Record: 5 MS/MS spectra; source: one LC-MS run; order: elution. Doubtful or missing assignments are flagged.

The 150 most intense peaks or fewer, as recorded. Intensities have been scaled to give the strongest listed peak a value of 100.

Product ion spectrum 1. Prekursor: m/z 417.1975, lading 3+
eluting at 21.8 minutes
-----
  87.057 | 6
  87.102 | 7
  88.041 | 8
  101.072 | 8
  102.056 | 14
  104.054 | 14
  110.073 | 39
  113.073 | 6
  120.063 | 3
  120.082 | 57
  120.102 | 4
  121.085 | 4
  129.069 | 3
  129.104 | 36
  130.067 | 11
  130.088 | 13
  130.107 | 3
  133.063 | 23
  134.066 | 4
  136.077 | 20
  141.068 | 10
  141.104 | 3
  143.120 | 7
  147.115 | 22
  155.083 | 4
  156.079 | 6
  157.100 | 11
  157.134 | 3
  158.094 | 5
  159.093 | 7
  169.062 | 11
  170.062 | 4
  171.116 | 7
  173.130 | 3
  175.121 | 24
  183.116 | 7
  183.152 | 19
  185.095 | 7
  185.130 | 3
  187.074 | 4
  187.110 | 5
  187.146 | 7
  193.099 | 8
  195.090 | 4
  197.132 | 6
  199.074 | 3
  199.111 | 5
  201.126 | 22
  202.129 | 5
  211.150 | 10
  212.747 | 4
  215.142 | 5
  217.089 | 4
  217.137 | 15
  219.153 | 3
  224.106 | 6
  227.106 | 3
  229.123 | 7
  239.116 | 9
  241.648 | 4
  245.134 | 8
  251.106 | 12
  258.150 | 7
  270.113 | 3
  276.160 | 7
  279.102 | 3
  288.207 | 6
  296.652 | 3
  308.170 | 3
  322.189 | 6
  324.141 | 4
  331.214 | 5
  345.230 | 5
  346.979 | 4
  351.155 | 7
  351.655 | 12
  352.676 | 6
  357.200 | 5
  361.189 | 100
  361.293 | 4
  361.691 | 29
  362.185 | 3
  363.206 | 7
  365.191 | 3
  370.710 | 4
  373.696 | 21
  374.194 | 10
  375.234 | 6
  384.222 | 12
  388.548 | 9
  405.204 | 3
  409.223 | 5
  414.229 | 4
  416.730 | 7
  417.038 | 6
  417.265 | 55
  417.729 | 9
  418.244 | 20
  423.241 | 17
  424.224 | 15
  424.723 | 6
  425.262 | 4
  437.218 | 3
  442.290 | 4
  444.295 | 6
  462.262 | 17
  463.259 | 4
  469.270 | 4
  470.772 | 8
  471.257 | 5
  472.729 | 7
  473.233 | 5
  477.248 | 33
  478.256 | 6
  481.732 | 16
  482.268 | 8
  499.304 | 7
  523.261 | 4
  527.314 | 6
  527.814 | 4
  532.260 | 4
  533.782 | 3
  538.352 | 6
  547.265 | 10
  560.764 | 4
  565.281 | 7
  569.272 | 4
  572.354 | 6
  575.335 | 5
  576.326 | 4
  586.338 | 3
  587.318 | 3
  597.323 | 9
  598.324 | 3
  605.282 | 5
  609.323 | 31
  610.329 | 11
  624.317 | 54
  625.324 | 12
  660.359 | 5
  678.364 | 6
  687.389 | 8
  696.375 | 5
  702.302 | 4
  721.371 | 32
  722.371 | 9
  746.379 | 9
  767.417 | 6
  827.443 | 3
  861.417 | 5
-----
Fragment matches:
175.121,y1 +R
322.189,y2 +F
423.241,y3 +T
609.323,y4 +W
746.379,y5 +H
373.696,y5++
424.224,y6++ +T
481.732,y7++ +D
532.260,y8++ +T
560.764,y9++ +G
187.074,b2 +EG
158.094,y1-NH3
296.652,y4-NH3++
472.729,y7-H2O++
523.261,y8-H2O++
169.062,b2-H2O
270.113,b3-H2O
102.056,a1
88.041,D immonium
110.073,H immonium
120.082,F immonium
159.093,W immonium
121.085,F immonium 13C
374.194,y5++ 13C
424.723,y6++ 13C
473.233,y7-H2O++ 13C
610.329,y4 13C
Best hit: EGTDTHWTFR (99%)

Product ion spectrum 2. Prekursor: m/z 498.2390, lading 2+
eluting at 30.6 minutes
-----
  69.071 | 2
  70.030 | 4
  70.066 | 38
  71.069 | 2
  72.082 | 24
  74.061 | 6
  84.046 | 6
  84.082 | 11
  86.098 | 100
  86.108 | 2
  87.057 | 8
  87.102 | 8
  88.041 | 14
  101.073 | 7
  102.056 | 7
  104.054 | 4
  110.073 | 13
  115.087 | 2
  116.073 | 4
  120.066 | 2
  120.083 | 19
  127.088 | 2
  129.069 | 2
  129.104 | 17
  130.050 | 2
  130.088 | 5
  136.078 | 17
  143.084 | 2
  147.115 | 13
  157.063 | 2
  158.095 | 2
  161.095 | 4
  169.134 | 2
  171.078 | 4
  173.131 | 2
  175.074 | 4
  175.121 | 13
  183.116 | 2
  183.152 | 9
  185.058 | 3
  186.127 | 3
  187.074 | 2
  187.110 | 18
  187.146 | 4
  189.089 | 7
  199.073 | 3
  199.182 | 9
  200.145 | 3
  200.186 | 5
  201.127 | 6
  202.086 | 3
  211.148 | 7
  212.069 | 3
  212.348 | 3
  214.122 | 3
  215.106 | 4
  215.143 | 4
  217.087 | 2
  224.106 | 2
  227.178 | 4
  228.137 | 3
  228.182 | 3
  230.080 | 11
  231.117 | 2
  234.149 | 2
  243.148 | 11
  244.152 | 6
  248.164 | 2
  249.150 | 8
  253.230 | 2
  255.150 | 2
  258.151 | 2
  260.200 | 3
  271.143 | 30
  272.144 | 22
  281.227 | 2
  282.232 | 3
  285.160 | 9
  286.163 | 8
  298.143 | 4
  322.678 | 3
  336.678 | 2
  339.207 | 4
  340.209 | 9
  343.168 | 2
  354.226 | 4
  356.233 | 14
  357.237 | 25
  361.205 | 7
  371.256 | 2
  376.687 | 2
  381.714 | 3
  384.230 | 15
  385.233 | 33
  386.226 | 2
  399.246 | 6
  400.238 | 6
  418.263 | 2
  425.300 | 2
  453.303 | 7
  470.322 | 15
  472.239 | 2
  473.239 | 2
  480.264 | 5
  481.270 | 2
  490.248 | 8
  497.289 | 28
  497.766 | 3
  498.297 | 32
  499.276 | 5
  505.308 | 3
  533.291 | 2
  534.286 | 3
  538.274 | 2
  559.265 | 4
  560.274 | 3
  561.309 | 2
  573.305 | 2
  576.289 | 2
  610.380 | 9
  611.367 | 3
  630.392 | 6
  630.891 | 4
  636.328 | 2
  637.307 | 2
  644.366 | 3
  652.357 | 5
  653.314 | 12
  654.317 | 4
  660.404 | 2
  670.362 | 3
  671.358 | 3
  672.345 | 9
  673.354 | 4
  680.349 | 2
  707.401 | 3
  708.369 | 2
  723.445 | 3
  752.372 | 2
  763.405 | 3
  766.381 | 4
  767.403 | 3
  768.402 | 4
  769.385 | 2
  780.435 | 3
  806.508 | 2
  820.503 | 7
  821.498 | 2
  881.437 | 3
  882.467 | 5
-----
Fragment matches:
175.121,y1 +R
361.205,y2 +W
490.248,y3 +E
653.314,y4 +Y
230.080,b2 +DN
343.168,b3 +I
158.095,y1-NH3
472.239,y3-H2O
212.069,b2-H2O
88.041,a1
202.086,a2
84.046,E-H2O immonium
86.098,L/I immonium
87.057,N immonium
102.056,E immonium
136.078,Y immonium
87.102,L/I immonium 13C
654.317,y4 13C
Best hit: DNIYEWR (75%)

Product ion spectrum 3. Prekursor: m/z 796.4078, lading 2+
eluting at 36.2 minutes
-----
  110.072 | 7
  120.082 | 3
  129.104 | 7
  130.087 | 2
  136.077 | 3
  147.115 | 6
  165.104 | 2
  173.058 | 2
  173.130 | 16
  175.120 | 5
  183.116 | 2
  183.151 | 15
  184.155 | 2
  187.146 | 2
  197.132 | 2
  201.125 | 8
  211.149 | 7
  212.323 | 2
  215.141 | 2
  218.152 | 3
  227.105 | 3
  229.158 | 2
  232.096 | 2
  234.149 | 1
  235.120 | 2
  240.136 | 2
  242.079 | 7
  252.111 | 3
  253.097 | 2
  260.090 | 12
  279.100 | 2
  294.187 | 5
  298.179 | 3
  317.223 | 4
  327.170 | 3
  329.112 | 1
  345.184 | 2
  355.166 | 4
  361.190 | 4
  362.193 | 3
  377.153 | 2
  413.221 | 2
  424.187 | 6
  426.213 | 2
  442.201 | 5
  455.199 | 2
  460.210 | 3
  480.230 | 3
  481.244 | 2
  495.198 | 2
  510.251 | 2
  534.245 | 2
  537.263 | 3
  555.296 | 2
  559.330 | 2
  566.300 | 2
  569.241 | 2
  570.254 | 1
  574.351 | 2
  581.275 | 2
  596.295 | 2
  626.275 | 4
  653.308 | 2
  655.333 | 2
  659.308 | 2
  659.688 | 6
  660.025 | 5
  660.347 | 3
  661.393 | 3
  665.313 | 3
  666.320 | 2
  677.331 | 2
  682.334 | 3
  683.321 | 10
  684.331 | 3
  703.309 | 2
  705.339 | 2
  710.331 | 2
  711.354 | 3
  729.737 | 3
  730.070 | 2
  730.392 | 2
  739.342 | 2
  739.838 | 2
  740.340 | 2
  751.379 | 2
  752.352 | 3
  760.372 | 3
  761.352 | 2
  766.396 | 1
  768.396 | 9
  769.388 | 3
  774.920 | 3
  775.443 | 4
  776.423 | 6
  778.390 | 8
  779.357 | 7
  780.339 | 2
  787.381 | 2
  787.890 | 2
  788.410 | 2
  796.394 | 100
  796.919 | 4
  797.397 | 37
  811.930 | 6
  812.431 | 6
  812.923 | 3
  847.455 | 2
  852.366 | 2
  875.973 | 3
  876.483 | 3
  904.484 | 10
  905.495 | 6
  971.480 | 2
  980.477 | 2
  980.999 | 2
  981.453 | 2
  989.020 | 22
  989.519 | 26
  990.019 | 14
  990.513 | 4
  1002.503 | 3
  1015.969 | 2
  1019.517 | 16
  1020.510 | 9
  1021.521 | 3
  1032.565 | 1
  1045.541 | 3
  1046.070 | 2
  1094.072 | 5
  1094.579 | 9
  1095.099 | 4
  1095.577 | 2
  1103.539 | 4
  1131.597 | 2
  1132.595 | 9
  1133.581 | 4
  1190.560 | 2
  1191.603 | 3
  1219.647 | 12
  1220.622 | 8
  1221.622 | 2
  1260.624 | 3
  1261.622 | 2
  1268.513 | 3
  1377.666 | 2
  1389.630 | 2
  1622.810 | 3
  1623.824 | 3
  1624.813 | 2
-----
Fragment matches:
147.115,y1 +K
218.152,y2 +A
317.223,y3 +V
661.393,y7
776.423,y8 +D
847.455,y9 +A
904.484,y10 +G
1019.517,y11 +D
510.251,y11++
1132.595,y12 +L
1219.647,y13 +S
173.058,b2 +DG
260.090,b3 +S
460.210,b5 +LS
129.104,y1-H2O
130.087,y1-NH3
201.125,y2-NH3
242.079,b3-H2O
355.166,b4-H2O
442.201,b5-H2O
232.096,a3
345.184,int(GSLS)
905.495,y10 13C
Best hit: DGSLSLDGADSTGVVAK (99%)

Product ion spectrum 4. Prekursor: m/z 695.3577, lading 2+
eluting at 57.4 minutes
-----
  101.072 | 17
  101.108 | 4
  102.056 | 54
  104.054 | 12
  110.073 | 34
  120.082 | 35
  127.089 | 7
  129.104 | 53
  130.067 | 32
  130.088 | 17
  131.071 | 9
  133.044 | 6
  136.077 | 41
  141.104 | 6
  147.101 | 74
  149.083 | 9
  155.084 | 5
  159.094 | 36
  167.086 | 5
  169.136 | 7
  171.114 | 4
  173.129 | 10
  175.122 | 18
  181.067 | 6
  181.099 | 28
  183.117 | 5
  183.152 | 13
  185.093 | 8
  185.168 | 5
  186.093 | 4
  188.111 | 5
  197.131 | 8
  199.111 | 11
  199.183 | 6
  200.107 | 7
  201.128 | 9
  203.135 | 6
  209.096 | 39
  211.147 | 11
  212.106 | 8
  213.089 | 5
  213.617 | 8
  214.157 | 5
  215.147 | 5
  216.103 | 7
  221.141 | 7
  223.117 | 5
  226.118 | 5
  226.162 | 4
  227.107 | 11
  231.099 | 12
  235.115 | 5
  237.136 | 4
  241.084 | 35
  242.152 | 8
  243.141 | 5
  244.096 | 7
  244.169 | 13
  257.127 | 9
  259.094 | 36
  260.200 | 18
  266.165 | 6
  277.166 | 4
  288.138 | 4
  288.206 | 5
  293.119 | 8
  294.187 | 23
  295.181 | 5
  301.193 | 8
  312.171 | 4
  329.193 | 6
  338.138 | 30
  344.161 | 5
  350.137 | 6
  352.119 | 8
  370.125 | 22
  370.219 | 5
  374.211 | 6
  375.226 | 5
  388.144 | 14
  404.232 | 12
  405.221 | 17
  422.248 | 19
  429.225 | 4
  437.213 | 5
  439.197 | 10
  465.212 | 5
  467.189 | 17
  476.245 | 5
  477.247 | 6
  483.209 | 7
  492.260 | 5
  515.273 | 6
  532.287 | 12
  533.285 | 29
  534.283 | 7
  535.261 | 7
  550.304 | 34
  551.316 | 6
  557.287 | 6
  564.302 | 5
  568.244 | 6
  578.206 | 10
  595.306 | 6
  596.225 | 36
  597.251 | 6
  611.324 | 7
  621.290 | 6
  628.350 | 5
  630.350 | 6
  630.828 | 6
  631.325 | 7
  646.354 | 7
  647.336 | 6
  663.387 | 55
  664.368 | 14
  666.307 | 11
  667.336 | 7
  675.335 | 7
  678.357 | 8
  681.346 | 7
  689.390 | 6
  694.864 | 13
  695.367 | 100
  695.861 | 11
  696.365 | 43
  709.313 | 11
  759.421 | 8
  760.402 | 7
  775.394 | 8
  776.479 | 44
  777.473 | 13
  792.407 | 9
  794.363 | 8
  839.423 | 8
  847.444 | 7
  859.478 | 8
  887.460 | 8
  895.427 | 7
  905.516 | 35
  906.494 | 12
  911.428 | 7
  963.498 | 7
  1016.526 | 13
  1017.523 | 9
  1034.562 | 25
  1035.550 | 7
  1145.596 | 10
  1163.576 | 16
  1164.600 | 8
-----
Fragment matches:
294.187,y2 +FK
422.248,y3 +Q
550.304,y4 +Q
663.387,y5 +L
776.479,y6 +L
905.516,y7 +E
1034.562,y8 +E
1163.576,y9 +E
630.828,y10++ +P
227.107,b2 +EP
129.104,y1-H2O
130.088,y1-NH3
404.232,y3-H2O
405.221,y3-NH3
533.285,y4-NH3
646.354,y5-NH3
1016.526,y8-H2O
1145.596,y9-H2O
209.096,b2-H2O
338.138,b3-H2O
467.189,b4-H2O
596.225,b5-H2O
709.313,b6-H2O
102.056,a1
199.111,a2
101.072,Q immonium
101.108,K immonium
120.082,F immonium
534.283,y4-NH3 13C
631.325,y10++ 13C
1017.523,y8-H2O 13C
Best hit: EPEEELLQQFK (99%)

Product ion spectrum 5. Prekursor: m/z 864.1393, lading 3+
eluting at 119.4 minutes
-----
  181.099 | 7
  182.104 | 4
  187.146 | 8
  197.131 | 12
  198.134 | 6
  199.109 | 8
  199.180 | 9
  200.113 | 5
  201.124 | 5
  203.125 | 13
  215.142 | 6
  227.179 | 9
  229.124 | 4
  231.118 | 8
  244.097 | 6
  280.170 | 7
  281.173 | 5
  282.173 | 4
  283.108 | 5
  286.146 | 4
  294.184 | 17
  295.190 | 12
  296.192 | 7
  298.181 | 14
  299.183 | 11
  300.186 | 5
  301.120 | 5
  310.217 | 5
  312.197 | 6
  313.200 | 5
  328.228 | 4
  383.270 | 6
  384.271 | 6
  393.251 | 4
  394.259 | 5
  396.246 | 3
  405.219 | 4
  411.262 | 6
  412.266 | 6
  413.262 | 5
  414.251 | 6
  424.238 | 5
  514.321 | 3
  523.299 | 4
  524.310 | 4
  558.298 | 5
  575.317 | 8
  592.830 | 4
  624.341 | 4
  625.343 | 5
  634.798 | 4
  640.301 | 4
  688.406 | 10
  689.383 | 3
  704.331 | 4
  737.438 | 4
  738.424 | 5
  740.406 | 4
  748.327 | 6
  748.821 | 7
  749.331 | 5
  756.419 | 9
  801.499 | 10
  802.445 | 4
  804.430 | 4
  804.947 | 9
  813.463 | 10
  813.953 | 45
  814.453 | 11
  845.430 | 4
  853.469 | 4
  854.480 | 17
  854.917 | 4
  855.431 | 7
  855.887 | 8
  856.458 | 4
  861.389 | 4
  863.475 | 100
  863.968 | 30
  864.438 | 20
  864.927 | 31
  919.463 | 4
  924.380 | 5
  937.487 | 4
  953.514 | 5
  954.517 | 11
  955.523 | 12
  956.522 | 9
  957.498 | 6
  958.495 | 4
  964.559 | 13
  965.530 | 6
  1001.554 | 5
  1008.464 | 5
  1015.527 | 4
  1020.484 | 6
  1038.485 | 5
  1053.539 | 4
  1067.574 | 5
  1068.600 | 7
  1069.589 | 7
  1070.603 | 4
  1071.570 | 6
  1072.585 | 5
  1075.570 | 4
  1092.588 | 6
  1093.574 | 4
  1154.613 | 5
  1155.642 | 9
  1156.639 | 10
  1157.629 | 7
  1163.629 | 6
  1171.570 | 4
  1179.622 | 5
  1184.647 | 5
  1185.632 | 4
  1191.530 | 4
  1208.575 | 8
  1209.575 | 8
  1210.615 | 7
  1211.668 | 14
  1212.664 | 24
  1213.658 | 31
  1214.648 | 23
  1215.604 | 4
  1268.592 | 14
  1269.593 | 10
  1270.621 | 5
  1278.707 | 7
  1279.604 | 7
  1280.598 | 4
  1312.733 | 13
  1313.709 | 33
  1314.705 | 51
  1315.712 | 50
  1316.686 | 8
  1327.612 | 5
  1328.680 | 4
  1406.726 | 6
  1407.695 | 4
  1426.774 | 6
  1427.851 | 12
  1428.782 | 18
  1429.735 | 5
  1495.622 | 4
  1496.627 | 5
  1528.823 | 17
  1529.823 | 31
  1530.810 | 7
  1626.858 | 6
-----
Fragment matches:
575.317,y5
688.406,y6 +L
801.499,y7 +L
964.559,y8 +Y
1092.588,y9 +Q
1163.629,y10 +A
1406.726,y12 +QN(deam)
227.179,b2 +II
328.228,b3 +T
1071.570,b10
1184.647,b11 +I
1312.733,b12 +Q
1626.858,b15 +N(deam)AQ
558.298,y5-NH3
1075.570,y9-NH3
937.487,y16-NH3++
310.217,b3-H2O
199.180,a2
Best hit: IITITGTQDQIQN(deam)AQYLLQNSVK (60%); else IITITGTQDQIQ(deam)NAQYLLQNSVK (15%); else IITITGTQDQIQNAQ(deam)YLLQNSVK (15%)

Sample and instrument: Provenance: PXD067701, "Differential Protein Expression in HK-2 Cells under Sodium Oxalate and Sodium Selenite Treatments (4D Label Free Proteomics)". In terms of species, the sample is from Homo sapiens. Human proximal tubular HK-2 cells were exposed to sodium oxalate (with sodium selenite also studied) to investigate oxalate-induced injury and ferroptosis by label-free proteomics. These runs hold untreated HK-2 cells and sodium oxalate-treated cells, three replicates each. Conditions of this sample: strain: HK-2; material: cells; treatment: sodium oxalate. The proteins had been digested by trypsin. Instrument = Q Exactive; fragmentation = HCD.